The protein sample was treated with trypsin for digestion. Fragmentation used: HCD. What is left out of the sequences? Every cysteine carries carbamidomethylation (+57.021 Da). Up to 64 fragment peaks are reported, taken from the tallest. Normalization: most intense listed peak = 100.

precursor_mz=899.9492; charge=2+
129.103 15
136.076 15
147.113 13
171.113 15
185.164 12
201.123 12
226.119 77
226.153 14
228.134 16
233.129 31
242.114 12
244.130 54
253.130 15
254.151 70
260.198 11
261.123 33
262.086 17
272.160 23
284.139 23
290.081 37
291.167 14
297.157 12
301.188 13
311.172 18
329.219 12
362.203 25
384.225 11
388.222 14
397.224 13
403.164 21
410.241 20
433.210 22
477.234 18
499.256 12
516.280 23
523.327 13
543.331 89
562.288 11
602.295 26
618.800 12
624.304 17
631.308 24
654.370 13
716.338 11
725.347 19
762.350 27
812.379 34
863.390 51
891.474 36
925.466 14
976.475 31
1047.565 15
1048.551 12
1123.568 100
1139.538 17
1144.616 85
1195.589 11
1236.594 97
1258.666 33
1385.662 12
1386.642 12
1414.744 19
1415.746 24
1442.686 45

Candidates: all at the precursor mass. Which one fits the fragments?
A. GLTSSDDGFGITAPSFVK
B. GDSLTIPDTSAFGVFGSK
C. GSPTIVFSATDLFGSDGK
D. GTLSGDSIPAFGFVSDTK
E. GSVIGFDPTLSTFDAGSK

GSVIGFDPTLSTFDAGSK, option E.

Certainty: 0.99
Identified fragments:
129.103 y1-18
147.113 y1
226.119 b3-18
244.130 b3
291.167 y3
362.203 y4
433.210 int IGFD
477.234 y5
562.288 y11^2+
624.304 y6
725.347 y7
812.379 y8
925.466 y9
1123.568 y11
1385.662 y13
1442.686 y14
Another precursor seems to contribute: CELSSTTQTDINLPYITMDQSGPK/3 at m/z 900.42, with b2 290.081, y3 301.188, y4 388.222, b3 403.164, y5 516.280, y6 631.308, y7 762.350, y8 863.390, y9 976.475, y10 1139.538, y11 1236.594